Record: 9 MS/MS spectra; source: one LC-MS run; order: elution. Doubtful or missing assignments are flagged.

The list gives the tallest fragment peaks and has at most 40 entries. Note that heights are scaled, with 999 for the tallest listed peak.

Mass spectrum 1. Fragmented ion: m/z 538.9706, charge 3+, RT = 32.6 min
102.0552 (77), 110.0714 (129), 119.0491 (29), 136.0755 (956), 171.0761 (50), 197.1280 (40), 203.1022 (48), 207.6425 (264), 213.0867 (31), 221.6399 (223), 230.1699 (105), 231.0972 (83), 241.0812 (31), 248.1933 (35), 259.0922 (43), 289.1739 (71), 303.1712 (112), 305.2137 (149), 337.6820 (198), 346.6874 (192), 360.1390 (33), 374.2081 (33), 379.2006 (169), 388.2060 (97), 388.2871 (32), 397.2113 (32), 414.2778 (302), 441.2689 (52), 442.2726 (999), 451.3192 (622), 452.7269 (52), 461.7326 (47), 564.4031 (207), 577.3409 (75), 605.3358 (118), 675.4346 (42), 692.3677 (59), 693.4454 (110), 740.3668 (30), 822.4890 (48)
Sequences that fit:
  (tmtpro)-HYSTEEIK(tmtpro) (99%)
Peak labels:
- 451.3192: y1+
- 564.4031: y2+
- 693.4454: y3+
- 822.4890: y4+
- 442.2726: b1+
- 221.6399: b1++
- 605.3358: b2+
- 303.1712: b2++
- 692.3677: b3+
- 346.6874: b3++
- 397.2113: b4++
- 461.7326: b5++
- 675.4346: y3-H2O+
- 337.6820: b3-H2O++
- 388.2060: b4-H2O++
- 452.7269: b5-H2O++
- 414.2778: a1+
- 577.3409: a2+
- 203.1022: internal TE-CO
- 213.0867: internal TE-H2O
- 231.0972: internal TE
- 241.0812: internal EE-H2O
- 259.0922: internal EE
- 360.1390: internal TEE
- 102.0552: imm E
- 110.0714: imm H
- 136.0755: imm Y
- 305.2137: intact tag

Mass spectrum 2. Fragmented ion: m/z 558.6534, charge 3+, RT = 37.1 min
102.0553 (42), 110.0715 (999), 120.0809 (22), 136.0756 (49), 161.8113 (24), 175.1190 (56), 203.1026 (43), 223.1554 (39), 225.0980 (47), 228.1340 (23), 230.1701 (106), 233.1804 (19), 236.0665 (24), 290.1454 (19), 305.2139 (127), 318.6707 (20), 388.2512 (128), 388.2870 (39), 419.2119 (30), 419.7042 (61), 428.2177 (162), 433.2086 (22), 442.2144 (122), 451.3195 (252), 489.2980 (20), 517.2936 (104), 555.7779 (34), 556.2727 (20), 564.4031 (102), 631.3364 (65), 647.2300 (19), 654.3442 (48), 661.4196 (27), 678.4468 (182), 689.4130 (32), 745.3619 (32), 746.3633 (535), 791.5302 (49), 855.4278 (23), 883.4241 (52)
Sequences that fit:
  (tmtpro)-T(-h2o)ENDHINLK(tmtpro) (90%)
Peak labels:
- 451.3195: y1+
- 564.4031: y2+
- 678.4468: y3+
- 791.5302: y4+
- 388.2512: b1+
- 517.2936: b2+
- 631.3364: b3+
- 746.3633: b4+
- 883.4241: b5+
- 442.2144: b5++
- 555.7779: b7++
- 661.4196: y3-NH3+
- 433.2086: b5-H2O++
- 489.2980: a2+
- 855.4278: a5+
- 228.1340: internal IN
- 102.0553: imm E
- 110.0715: imm H
- 305.2139: intact tag

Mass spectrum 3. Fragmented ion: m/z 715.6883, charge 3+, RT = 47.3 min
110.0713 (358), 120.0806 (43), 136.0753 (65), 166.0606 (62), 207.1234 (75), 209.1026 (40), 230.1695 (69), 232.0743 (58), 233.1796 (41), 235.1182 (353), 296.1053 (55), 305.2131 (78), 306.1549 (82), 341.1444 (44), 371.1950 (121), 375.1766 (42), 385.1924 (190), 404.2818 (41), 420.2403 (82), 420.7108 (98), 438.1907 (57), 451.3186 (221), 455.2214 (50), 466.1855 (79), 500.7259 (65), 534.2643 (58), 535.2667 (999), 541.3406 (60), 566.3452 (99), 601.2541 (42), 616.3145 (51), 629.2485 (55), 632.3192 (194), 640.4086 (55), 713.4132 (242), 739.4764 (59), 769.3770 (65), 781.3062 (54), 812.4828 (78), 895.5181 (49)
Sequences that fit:
  (tmtpro)-DDPHAC(cam)YST(-h2o)VFDK(tmtpro) (80%)
  (tmtpro)-DDPHAC(cam)YS(-h2o)TVFDK(tmtpro) (10%)
Positional isomers that this scan does not fully resolve.
Peak labels for the leading candidate:
- 451.3186: y1+
- 566.3452: y2+
- 713.4132: y3+
- 812.4828: y4+
- 895.5181: y5+
- 420.2403: b1+
- 535.2667: b2+
- 632.3192: b3+
- 769.3770: b4+
- 385.1924: b4++
- 420.7108: b5++
- 500.7259: b6++
- 207.1234: internal PH-CO
- 209.1026: internal HA
- 232.0743: internal AC(cam)
- 235.1182: internal PH
- 306.1549: internal PHA
- 466.1855: internal PHAC(cam)
- 629.2485: internal PHAC(cam)Y
- 110.0713: imm H
- 120.0806: imm F
- 136.0753: imm Y
- 305.2131: intact tag

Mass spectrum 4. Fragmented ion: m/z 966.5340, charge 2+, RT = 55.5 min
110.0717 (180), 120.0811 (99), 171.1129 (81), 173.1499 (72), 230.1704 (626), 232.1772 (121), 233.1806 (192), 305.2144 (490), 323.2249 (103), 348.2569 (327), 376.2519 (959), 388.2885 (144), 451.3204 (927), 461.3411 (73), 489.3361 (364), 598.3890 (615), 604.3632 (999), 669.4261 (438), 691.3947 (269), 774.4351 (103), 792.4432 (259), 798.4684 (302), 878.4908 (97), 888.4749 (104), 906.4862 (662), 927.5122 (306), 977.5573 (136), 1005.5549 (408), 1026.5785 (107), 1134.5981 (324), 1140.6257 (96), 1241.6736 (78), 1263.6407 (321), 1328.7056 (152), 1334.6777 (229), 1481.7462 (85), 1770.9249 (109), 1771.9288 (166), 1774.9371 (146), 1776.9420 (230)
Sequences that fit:
  (tmtpro)-ALDSTNVEEAFK(tmtpro) (99%)
Peak labels:
- 451.3204: y1+
- 598.3890: y2+
- 669.4261: y3+
- 798.4684: y4+
- 927.5122: y5+
- 1026.5785: y6+
- 1140.6257: y7+
- 1241.6736: y8+
- 1328.7056: y9+
- 376.2519: b1+
- 489.3361: b2+
- 604.3632: b3+
- 691.3947: b4+
- 792.4432: b5+
- 906.4862: b6+
- 1005.5549: b7+
- 1134.5981: b8+
- 1263.6407: b9+
- 1334.6777: b10+
- 1481.7462: b11+
- 774.4351: b5-H2O+
- 888.4749: b6-H2O+
- 348.2569: a1+
- 461.3411: a2+
- 878.4908: a6+
- 977.5573: a7+
- 120.0811: imm F
- 305.2144: intact tag

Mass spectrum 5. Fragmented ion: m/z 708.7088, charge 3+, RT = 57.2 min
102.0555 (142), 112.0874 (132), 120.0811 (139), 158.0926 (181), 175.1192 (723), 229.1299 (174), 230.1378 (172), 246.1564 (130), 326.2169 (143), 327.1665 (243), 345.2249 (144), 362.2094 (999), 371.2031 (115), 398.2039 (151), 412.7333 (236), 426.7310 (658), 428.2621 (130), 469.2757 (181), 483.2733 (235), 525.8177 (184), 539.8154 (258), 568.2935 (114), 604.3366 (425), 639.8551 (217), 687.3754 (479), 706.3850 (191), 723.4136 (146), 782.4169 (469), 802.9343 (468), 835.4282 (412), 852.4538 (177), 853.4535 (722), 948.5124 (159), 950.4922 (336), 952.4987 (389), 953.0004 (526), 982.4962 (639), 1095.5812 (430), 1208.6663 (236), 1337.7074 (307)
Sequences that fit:
  (tmtpro)-RFDEILEAS(-h2o)DGIM(ox)VAR (50%)
  (tmtpro)-RFDEILEASD(-h2o)GIM(ox)VAR (40%)
Positional isomers that this scan does not fully resolve.
Peak labels for the leading candidate:
- 175.1192: y1+
- 246.1564: y2+
- 345.2249: y3+
- 723.4136: b3+
- 362.2094: b3++
- 852.4538: b4+
- 426.7310: b4++
- 483.2733: b5++
- 539.8154: b6++
- 604.3366: b7++
- 639.8551: b8++
- 158.0926: y1-NH3+
- 229.1299: y2-NH3+
- 428.2621: y4-CH4SO+
- 782.4169: y8-CH4SO+
- 853.4535: y9-CH4SO+
- 982.4962: y10-CH4SO+
- 1095.5812: y11-CH4SO+
- 1208.6663: y12-CH4SO+
- 1337.7074: y13-CH4SO+
- 706.3850: b3-NH3+
- 835.4282: b4-NH3+
- 948.5124: b5-NH3+
- 687.3754: prec-CH4SO+++
- 102.0555: imm E
- 112.0874: imm R-NH3
- 120.0811: imm F

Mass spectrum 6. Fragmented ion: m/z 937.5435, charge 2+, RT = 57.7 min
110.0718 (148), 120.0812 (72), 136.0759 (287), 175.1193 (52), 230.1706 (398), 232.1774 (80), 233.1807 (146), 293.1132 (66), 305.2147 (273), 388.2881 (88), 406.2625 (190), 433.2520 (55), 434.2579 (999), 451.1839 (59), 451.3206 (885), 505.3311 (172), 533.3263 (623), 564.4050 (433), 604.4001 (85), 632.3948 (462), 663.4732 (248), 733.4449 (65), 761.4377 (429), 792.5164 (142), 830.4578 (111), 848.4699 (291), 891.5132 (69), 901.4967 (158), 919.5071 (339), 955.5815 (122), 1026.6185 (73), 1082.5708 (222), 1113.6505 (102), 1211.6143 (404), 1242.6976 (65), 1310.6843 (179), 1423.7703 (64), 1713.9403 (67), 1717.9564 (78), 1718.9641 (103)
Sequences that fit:
  (tmtpro)-Q(deam)VVESAYEVIK(tmtpro) (99%)
Peak labels:
- 451.3206: y1+
- 564.4050: y2+
- 663.4732: y3+
- 792.5164: y4+
- 955.5815: y5+
- 1026.6185: y6+
- 1113.6505: y7+
- 1242.6976: y8+
- 434.2579: b1+
- 533.3263: b2+
- 632.3948: b3+
- 761.4377: b4+
- 848.4699: b5+
- 919.5071: b6+
- 1082.5708: b7+
- 1211.6143: b8+
- 1310.6843: b9+
- 1423.7703: b10+
- 830.4578: b5-H2O+
- 901.4967: b6-H2O+
- 406.2625: a1+
- 505.3311: a2+
- 604.4001: a3+
- 733.4449: a4+
- 891.5132: a6+
- 293.1132: internal YE
- 451.1839: internal ESAY
- 136.0759: imm Y
- 305.2147: intact tag

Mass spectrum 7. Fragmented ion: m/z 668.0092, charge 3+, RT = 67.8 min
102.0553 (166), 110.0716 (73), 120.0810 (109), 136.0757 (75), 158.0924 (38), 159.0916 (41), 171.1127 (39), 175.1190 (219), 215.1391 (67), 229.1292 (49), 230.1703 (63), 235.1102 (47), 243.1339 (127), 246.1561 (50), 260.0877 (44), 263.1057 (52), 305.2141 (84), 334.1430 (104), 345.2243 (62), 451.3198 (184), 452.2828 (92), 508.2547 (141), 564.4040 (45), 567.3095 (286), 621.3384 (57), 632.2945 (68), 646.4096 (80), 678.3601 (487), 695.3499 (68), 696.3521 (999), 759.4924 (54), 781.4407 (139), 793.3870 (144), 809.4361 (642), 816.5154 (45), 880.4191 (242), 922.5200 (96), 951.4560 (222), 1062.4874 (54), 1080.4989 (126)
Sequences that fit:
  (tmtpro)-FDEILEASDGIM(diox)VAR (90%)
Peak labels:
- 175.1190: y1+
- 246.1561: y2+
- 345.2243: y3+
- 508.2547: y4+
- 621.3384: y5+
- 678.3601: y6+
- 793.3870: y7+
- 880.4191: y8+
- 951.4560: y9+
- 1080.4989: y10+
- 452.2828: b1+
- 567.3095: b2+
- 696.3521: b3+
- 809.4361: b4+
- 922.5200: b5+
- 158.0924: y1-NH3+
- 229.1292: y2-NH3+
- 1062.4874: y10-H2O+
- 781.4407: a4+
- 171.1127: internal GI
- 215.1391: internal EI-CO
- 235.1102: internal M(diox)V-CO
- 243.1339: internal EI
- 260.0877: internal SDG
- 263.1057: internal M(diox)V
- 334.1430: internal GIM(diox)
- 102.0553: imm E
- 120.0810: imm F
- 305.2141: intact tag

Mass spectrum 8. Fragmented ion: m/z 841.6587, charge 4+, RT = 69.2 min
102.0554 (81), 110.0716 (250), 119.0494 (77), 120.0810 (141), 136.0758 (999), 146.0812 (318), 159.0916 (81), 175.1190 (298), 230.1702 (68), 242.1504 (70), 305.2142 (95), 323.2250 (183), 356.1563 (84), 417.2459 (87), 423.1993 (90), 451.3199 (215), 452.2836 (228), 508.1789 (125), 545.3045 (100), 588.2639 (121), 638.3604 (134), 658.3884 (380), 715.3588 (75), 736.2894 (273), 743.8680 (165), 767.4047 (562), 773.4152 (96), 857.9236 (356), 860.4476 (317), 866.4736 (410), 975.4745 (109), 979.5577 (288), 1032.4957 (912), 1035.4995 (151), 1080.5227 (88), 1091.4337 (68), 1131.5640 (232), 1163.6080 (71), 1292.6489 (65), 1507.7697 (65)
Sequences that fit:
  (tmtpro)-FWEVIS(-h2o)DEHGIDPSGNYVGDSDLQLER (45%)
  (tmtpro)-FWEVISD(-h2o)EHGIDPSGNYVGDSDLQLER (40%)
Positional isomers that this scan does not fully resolve.
Peak labels for the leading candidate:
- 175.1190: y1+
- 417.2459: y3+
- 545.3045: y4+
- 658.3884: y5+
- 773.4152: y6+
- 860.4476: y7+
- 975.4745: y8+
- 1032.4957: y9+
- 1131.5640: y10+
- 452.2836: b1+
- 638.3604: b2+
- 767.4047: b3+
- 866.4736: b4+
- 979.5577: b5+
- 1163.6080: b7+
- 1292.6489: b8+
- 715.3588: b9++
- 743.8680: b10++
- 857.9236: b12++
- 1035.4995: b16++
- 242.1504: internal LQ
- 356.1563: internal PSGN
- 423.1993: internal HGID
- 102.0554: imm E
- 110.0716: imm H
- 120.0810: imm F
- 136.0758: imm Y
- 159.0916: imm W
- 305.2142: intact tag

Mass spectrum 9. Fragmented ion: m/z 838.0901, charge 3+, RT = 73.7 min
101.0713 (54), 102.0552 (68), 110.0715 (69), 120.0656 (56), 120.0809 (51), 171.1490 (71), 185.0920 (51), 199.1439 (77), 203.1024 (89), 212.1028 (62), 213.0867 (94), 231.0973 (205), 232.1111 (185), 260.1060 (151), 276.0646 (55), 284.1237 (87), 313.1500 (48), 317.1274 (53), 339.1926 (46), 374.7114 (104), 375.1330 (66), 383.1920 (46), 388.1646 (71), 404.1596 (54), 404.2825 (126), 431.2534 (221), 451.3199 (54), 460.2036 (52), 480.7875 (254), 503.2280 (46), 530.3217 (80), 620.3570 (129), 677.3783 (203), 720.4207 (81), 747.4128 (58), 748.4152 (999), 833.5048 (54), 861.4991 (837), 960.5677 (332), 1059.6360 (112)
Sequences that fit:
  (tmtpro)-VTDGALVVVDC(cam)VSGVC(cam)VQTET (90%)
Peak labels:
- 120.0656: y1+
- 404.2825: b1+
- 620.3570: b3+
- 677.3783: b4+
- 748.4152: b5+
- 861.4991: b6+
- 960.5677: b7+
- 1059.6360: b8+
- 102.0552: y1-H2O+
- 231.0973: y2-H2O+
- 460.2036: y4-H2O+
- 720.4207: a5+
- 833.5048: a6+
- 171.1490: internal VV-CO
- 199.1439: internal VV
- 232.1111: internal C(cam)V-CO
- 260.1060: internal C(cam)V
- 276.0646: internal DC(cam)
- 317.1274: internal GVC(cam)
- 375.1330: internal VDC(cam)
- 388.1646: internal C(cam)VQ
- 404.1596: internal C(cam)VSG
- 101.0713: imm Q

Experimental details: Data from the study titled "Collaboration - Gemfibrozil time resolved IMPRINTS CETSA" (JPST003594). The sample originates from Homo sapiens. Recorded for this sample: strain: PC3; fraction: 7. Digestion enzyme: trypsin. Run on Q Exactive, fragmented with HCD.